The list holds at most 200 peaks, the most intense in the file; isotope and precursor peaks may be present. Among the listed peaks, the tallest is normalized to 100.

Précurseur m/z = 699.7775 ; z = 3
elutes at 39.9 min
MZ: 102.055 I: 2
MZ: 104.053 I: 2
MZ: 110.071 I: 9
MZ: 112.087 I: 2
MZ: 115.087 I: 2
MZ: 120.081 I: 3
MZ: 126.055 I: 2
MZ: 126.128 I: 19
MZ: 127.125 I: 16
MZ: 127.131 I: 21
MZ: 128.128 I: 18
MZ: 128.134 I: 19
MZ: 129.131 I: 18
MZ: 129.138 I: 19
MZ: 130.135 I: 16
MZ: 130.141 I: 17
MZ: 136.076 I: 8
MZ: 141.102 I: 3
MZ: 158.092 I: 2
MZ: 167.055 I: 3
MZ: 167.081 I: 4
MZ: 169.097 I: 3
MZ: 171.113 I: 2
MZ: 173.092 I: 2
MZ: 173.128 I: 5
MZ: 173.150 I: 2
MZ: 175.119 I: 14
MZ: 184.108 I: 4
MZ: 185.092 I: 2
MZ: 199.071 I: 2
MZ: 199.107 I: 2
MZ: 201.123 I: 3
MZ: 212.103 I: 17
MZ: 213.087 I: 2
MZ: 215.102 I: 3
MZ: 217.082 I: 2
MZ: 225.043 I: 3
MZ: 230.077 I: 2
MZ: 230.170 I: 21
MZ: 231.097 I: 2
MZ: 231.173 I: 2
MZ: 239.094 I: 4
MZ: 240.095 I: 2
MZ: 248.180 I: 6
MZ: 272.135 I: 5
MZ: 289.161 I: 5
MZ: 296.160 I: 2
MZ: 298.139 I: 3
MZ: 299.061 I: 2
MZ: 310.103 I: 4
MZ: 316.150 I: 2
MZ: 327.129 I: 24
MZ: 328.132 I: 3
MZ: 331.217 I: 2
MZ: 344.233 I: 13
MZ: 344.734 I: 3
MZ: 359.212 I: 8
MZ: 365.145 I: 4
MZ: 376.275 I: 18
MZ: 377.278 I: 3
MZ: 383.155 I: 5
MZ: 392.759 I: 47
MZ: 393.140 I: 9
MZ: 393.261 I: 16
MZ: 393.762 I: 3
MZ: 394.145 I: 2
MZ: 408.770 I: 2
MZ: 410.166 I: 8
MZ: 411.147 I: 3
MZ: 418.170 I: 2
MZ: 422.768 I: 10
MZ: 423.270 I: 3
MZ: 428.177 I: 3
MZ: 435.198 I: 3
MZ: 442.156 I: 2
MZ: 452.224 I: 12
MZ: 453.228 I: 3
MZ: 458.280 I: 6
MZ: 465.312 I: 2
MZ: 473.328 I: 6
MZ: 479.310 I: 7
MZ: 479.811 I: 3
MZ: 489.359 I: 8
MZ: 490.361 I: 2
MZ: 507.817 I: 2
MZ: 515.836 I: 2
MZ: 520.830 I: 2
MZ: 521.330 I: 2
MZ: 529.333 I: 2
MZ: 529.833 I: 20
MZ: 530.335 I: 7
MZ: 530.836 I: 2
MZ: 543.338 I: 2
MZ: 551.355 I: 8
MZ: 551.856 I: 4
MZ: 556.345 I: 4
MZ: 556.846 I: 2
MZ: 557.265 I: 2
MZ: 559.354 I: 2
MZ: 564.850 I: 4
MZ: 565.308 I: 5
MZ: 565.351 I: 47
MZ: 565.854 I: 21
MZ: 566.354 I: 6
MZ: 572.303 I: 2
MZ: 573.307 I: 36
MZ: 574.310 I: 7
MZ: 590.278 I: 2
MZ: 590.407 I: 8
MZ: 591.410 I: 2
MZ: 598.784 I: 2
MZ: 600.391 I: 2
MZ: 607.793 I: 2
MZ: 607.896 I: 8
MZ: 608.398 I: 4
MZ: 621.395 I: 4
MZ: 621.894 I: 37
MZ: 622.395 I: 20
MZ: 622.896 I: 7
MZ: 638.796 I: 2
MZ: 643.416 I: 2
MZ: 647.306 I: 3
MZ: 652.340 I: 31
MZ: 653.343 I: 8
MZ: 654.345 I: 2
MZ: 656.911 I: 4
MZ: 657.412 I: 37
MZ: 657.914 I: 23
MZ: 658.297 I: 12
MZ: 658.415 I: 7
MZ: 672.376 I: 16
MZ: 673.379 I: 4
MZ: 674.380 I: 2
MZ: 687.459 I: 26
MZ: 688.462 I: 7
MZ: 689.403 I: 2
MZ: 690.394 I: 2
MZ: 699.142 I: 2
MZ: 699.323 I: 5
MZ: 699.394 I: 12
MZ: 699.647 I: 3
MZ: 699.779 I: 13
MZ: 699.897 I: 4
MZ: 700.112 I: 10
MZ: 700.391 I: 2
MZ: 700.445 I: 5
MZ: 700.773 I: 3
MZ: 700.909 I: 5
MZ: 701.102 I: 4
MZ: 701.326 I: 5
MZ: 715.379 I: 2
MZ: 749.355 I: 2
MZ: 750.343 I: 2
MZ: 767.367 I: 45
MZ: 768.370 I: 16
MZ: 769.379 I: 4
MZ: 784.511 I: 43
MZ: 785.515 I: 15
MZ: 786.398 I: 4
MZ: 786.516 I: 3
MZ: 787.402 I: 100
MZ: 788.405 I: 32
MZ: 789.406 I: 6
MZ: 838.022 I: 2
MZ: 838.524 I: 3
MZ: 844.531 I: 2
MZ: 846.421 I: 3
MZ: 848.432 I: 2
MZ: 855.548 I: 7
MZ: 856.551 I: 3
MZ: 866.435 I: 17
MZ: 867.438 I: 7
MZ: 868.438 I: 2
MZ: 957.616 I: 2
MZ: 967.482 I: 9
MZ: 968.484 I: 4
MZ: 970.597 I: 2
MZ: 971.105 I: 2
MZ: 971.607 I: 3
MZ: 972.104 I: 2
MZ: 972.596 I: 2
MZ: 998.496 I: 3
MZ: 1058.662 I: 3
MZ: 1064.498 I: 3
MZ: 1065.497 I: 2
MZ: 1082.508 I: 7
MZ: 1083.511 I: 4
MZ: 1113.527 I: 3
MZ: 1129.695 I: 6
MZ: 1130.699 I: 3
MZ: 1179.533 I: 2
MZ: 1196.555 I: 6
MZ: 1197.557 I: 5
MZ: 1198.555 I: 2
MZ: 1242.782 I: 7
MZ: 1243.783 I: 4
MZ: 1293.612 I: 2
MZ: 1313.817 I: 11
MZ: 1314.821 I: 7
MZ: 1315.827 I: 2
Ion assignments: 376.275 [y1 +K(+229.16)], 489.359 [y2 +I], 590.407 [y3 +T], 687.459 [y4 +P], 344.233 [y4^2], 784.511 [y5 +P], 392.759 [y5^2], 855.548 [y6 +A], 844.531 [b3 +(+229.16)-QK(+229.16)E], 422.768 [b3^2], 957.616 [b4 +I], 479.310 [b4^2], 1058.662 [b5 +T], 529.833 [b5^2], 1129.695 [b6 +A], 565.351 [b6^2], 1242.782 [b7 +L], 621.894 [b7^2], 1313.817 [b8 +A], 657.412 [b8^2], 838.524 [y6-NH3], 520.830 [b5-H2O^2], 556.345 [b6-H2O^2], 699.779 [parent^3], 296.160 [int. PPT], 600.391 [int. K(+229.16)EI], 102.055 [imm E], 230.170 [cleaved tag], 126.128 [tag reporter], 127.125 [tag reporter], 127.131 [tag reporter], 128.128 [tag reporter], 128.134 [tag reporter], 129.131 [tag reporter], 129.138 [tag reporter], 130.135 [tag reporter], 130.141 [tag reporter], 231.173 [cleaved tag+i], 344.734 [y4^2+i], 377.278 [y1+i], 393.261 [y5^2+i], 393.762 [y5^2+2i], 423.270 [b3^2+i], 479.811 [b4^2+i], 490.361 [y2+i], 521.330 [b5-H2O^2+i], 530.335 [b5^2+i], 530.836 [b5^2+2i], 556.846 [b6-H2O^2+i], 565.854 [b6^2+i], 566.354 [b6^2+2i], 591.410 [y3+i], 622.395 [b7^2+i], 622.896 [b7^2+2i], 657.914 [b8^2+i], 658.415 [b8^2+2i], 688.462 [y4+i], 700.112 [parent^3+i], 700.445 [parent^3+2i], 785.515 [y5+i], 786.516 [y5+2i], 856.551 [y6+i], 1130.699 [b6+i], 1243.783 [b7+i], 1314.821 [b8+i], 1315.827 [b8+2i]
Suggested sequence: (+229.16)-QK(+229.16)EITALAPPTIK(+229.16)
Est. probability: 99%
Mods: a TMT 6/10/11-plex tag on the N-terminus, a TMT 6/10/11-plex tag on K2 and a TMT 6/10/11-plex tag on K13
Elemental formula: C88[13C]12H172N19[15N]3O25
Precursor error: -3.4 ppm
Matched intensity: 49%
Neutral mass: 2096.311 Da
Specificity: one end was not made by the enzyme
Residues whose order the peaks leave open: Q1-E3

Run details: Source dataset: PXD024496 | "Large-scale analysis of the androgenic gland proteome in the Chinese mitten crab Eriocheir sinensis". The origin of the sample is Eriocheir sinensis. Experimental condition: material: androgenic gland. Proteolytic enzyme: trypsin. Instrument and fragmentation method: Q Exactive HF, HCD.